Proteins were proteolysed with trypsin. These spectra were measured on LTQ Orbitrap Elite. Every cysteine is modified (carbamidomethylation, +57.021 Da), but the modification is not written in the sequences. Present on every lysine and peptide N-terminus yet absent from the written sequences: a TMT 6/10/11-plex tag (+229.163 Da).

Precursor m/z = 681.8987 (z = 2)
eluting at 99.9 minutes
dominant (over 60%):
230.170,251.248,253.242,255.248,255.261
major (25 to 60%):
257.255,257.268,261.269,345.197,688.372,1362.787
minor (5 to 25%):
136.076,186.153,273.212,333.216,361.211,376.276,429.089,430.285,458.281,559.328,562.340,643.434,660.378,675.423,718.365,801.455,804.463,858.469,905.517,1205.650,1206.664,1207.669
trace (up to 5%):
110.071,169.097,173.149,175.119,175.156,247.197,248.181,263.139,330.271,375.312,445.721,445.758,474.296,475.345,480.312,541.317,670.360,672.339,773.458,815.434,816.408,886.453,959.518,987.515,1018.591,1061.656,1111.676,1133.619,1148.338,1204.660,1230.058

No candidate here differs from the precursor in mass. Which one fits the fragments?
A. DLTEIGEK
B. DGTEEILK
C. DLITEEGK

A, namely DLTEIGEK. Matched fragment ions of the b and y series: 13 for A, 4 for B and 8 for C.

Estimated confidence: 99%
Fragment assignments: intact tag 230.17 | b1 345.20 | y1 376.28 | a2 430.29 | b2 458.28 | b3-H2O 541.32 | b3 559.33 | y3 562.34 | a4 660.38 | b4-H2O 670.36 | y4 675.42 | b4 688.37 | a5 773.46 | b5 801.46 | y5 804.46 | b6 858.47 | y6 905.52 | a7 959.52 | b7 987.52 | y7 1018.59 | p 1362.79